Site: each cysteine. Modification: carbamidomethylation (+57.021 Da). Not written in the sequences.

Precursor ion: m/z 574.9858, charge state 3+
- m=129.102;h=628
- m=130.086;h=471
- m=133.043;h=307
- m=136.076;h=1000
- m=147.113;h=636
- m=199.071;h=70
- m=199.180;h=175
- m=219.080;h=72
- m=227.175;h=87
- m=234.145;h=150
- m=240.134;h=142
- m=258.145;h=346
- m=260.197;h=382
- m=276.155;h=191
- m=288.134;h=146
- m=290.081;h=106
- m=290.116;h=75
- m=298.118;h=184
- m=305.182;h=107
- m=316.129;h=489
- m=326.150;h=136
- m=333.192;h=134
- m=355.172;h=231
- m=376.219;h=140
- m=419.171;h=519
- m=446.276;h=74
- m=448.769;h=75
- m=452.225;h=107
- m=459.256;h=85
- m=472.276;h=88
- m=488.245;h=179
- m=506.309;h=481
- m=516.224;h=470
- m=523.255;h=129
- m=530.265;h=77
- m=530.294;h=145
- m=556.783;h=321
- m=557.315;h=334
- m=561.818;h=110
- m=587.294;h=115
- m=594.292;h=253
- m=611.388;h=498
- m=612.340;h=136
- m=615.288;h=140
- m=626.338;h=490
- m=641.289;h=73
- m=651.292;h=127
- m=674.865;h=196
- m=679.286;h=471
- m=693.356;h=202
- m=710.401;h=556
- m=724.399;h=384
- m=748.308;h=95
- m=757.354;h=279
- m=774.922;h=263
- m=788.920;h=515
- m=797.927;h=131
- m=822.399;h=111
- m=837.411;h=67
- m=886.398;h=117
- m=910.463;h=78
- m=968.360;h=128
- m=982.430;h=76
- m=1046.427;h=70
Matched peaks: 147.11 is y1 | 129.10 is y1-H2O | 788.92 is b13^2+ | 611.39 is b5 | 626.34 is b10^2+ | 130.09 is y1-NH3 | 724.40 is b12^2+ | 258.15 is y2-H2O | 556.78 is y9^2+ | 674.87 is b11^2+ | 276.16 is y2 | 199.18 is a2 | 561.82 is b9^2+ | 472.28 is y4 | 227.18 is b2 | 448.77 is b7^2+
Match: IILRDERPEEPVEK
Match confidence: confident
Mods: none; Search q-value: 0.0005; Precursor neutral mass: 1721.936 Da; Residues the ladder does not order: L3-D5, E6-R7, P8-E9

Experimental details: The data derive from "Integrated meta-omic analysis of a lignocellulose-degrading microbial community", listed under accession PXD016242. A cellulose-degrading, methane-producing microbial consortium (SEM1b) enriched from a biogas reactor was grown on spruce cellulose and sampled over its life cycle at eight time points in triplicate flasks. Metaproteomics, with metatranscriptomics and metabolomics, was used to estimate absolute protein and RNA levels and protein-to-RNA ratios per population over time. The sample: organism: SEM1b microbial consortium (Ruminiclostridium thermocellum, Coprothermobacter proteolyticus, Methanothermobacter thermautotrophicus and others); material: cells from culture; medium: spruce cellulose medium; time: 23 h. Digest: trypsin. Fragmentation: HCD; instrument: Q Exactive.